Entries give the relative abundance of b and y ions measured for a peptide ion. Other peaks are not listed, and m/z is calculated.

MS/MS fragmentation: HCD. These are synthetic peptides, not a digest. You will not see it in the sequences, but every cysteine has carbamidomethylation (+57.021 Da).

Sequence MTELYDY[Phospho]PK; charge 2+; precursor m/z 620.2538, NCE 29
1108.460: 52 = y8
1007.412: 50 = y7
878.370: 73 = y6
765.286: 100 = y5
602.222: 37 = y4
554.734: 5 = y8++
487.195: 19 = y3
475.222: 7 = b4
439.688: 2 = y6++
383.146: 6 = y5++
362.138: 25 = b3
244.166: 15 = y2
233.095: 32 = b2
147.113: 2 = y1

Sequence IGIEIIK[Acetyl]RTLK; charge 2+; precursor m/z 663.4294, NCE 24
1212.767: 5 = y10
1179.746: 98 = b10
1066.662: 39 = b9
1042.662: 51 = y8
965.614: 20 = b8
913.619: 67 = y7
809.513: 14 = b7
800.535: 87 = y6
687.451: 57 = y5
639.408: 10 = b6
606.887: 100 = y10++
590.377: 28 = b10++
578.377: 70 = y9++
533.835: 81 = b9++
526.324: 44 = b5
521.835: 58 = y8++
517.346: 37 = y4
483.311: 14 = b8++
457.313: 6 = y7++
413.239: 70 = b4
361.245: 18 = y3
284.197: 19 = b3
260.197: 30 = y2
171.113: 12 = b2
147.113: 73 = y1

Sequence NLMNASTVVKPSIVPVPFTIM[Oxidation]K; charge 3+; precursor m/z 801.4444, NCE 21
1454.804: 13 = b14
1355.735: 5 = b13
1344.760: 6 = y12
1242.651: 1 = b12
1128.610: 2 = b21++
1088.099: 55 = y20++
1058.566: 4 = b10
1047.591: 7 = y9
1022.579: 51 = y19++
965.558: 21 = y18++
948.522: 100 = y8
930.039: 37 = y17++
886.523: 16 = y16++
851.470: 3 = y7
835.999: 9 = y15++
831.403: 6 = b8
825.966: 4 = b16++
786.465: 15 = y14++
776.432: 4 = b15++
752.401: 43 = y6
736.931: 16 = y13++
732.334: 3 = b7
727.905: 27 = b14++
678.371: 12 = b13++
672.883: 15 = y12++
631.287: 5 = b6
621.829: 2 = b12++
544.255: 21 = b5
524.299: 13 = y9++
474.765: 52 = y8++
473.218: 11 = b4
376.704: 10 = y6++
359.175: 27 = b3
294.148: 3 = y2
228.134: 50 = b2

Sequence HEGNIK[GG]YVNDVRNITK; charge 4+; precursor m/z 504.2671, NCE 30
1058.595: 1 = y9
959.527: 8 = y8
956.458: 2 = b7
845.484: 2 = y7
827.408: 2 = b13++
793.395: 4 = b6
732.402: 15 = y11++
730.457: 4 = y6
642.802: 2 = b10++
631.389: 1 = y5
611.333: 100 = y10++
551.941: 2 = b13+++
551.257: 28 = b5
529.801: 28 = y9++
528.267: 1 = b8++
526.298: 7 = y12+++
513.927: 1 = b12+++
488.604: 5 = y11+++
480.267: 13 = y8++
478.733: 2 = b7++
475.287: 1 = y4
438.173: 26 = b4
397.201: 8 = b6++
365.732: 56 = y6++
324.130: 1 = b3
267.109: 12 = b2
248.160: 7 = y2
147.113: 11 = y1

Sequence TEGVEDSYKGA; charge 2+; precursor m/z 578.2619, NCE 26
1054.469: 4 = y10
925.426: 100 = y9
881.352: 2 = b8
868.405: 7 = y8
769.336: 47 = y7
718.289: 1 = b7
640.294: 17 = y6
631.257: 2 = b6
533.738: 2 = b10++
527.738: 3 = y10++
525.267: 8 = y5
516.230: 4 = b5
438.235: 3 = y4
387.187: 13 = b4
288.119: 24 = b3
275.171: 10 = y3
231.098: 53 = b2
147.076: 5 = y2

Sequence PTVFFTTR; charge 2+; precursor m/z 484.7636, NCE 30
871.467: 83 = y7
770.420: 97 = y6
671.351: 100 = y5
524.283: 35 = y4
445.245: 3 = b4
377.214: 10 = y3
298.176: 9 = b3
276.167: 2 = y2
199.108: 39 = b2
175.119: 7 = y1

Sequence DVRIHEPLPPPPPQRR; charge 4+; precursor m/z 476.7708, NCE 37
960.526: 3 = b8
944.542: 3 = y8
847.490: 10 = y7
723.399: 4 = b13++
653.384: 17 = y5
626.346: 2 = b11++
621.347: 37 = b5
577.843: 6 = y10++
577.321: 5 = b15+++
556.331: 11 = y4
529.317: 8 = y9++
484.288: 13 = b4
480.767: 11 = b8++
472.775: 83 = y8++
450.251: 5 = b12+++
424.248: 100 = y7++
375.722: 72 = y6++
371.204: 14 = b3
327.196: 30 = y5++
315.519: 20 = y8+++
311.177: 24 = b5++
283.168: 12 = y7+++
278.669: 3 = y4++
215.103: 9 = b2
175.119: 50 = y1

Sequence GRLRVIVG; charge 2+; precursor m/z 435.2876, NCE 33
695.468: 21 = b6
656.445: 90 = y6
543.361: 38 = y5
483.315: 10 = b4
406.777: 62 = y7++
397.772: 45 = b7++
348.237: 72 = b6++
327.214: 17 = b3
291.695: 41 = b5++
288.192: 7 = y3
242.161: 86 = b4++
214.130: 34 = b2
175.108: 100 = y2

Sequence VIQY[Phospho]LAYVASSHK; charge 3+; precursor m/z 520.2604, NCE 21
931.432: 14 = b7
791.405: 5 = y7
768.369: 16 = b6
730.353: 25 = y12++
697.332: 5 = b5
673.811: 100 = y11++
628.341: 13 = y6
609.781: 12 = y10++
584.248: 2 = b4
529.273: 27 = y5
458.236: 9 = y4
431.725: 3 = y8++
396.206: 8 = y7++
341.218: 3 = b3
314.674: 8 = y6++
265.140: 2 = y5++
213.160: 23 = b2
147.113: 1 = y1